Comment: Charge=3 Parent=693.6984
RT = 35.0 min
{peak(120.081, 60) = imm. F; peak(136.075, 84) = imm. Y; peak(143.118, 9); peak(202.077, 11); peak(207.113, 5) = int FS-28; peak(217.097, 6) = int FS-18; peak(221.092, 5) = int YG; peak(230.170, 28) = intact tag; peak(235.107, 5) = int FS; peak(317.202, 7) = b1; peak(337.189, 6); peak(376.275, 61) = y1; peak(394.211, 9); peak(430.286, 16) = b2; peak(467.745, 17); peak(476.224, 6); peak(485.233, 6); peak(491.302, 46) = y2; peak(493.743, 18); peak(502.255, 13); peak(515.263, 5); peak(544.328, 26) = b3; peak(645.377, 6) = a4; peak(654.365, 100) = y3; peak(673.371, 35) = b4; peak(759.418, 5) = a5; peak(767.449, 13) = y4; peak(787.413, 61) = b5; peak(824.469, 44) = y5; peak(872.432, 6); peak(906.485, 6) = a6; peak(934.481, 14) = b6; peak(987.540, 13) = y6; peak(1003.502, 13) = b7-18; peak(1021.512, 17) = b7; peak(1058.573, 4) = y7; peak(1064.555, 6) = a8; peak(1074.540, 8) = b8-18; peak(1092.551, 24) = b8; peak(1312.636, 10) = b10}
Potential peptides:
1. [+229.1629]-SINENFSAYGIYDK[+229.1629] (0.99)
Chemical formula: C89[13C]8H145N19[15N]2O29; Explained intensity: 87%; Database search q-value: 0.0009; Protein match: TonB-dependent siderophore receptor (EU348_19685, A0A411DSC4); Location: 480-493; Measured neutral mass: 2078.073 Da

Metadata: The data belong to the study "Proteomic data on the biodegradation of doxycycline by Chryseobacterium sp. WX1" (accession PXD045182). The sample comes from Chryseobacterium sp. P567. Experimental condition: strain: WX1; material: cells; time: 24 h; medium: doxycycline degradation medium. Enzymatic digestion was performed using trypsin. Measured on Orbitrap Exploris 480 (HCD).